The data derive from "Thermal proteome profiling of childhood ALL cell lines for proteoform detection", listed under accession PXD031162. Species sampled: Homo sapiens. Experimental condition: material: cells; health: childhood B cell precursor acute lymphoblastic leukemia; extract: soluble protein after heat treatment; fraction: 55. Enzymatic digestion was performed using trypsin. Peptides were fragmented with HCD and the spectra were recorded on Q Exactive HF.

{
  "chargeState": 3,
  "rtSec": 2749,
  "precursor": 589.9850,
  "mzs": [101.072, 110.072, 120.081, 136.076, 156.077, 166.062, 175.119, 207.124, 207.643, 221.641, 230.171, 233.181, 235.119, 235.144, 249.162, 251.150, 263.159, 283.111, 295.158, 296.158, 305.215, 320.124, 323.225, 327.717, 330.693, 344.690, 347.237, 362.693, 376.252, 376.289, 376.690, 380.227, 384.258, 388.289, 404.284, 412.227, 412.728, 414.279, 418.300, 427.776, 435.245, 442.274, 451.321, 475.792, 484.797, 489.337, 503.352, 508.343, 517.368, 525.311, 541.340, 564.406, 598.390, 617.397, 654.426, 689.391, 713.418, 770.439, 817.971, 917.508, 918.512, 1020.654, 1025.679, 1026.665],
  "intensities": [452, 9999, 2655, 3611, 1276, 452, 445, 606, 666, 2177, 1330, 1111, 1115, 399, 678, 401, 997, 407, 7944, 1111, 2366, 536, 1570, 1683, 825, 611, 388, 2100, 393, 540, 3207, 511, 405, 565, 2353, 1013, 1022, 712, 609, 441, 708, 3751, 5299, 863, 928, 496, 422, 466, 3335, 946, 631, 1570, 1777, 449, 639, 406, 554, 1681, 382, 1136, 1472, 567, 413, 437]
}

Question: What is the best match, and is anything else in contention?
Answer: (+304.21)-HM(+15.99)YVFGDFK(+304.21) - secure, 99%

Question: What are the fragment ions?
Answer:
110.07 → imm(H)
120.08 → imm(F)
136.08 → imm(Y)
221.64 → b_1++
295.16 → b_2++
305.22 → intact tag
320.12 → int. FGD
376.69 → b_3++
414.28 → a_1
442.27 → b_1
451.32 → y_1
525.31 → b_2-CH4SO
598.39 → y_2
713.42 → y_3
770.44 → y_4
917.51 → y_5

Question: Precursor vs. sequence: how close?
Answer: The calculated m/z equals 589.9843; accordingly, the error equals +1.2 ppm.

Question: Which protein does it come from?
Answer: Endoplasmic reticulum resident protein 44 (ERP44, Q9BS26), residues 328 to 336.

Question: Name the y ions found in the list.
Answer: y1, y2, y3, y4 and y5.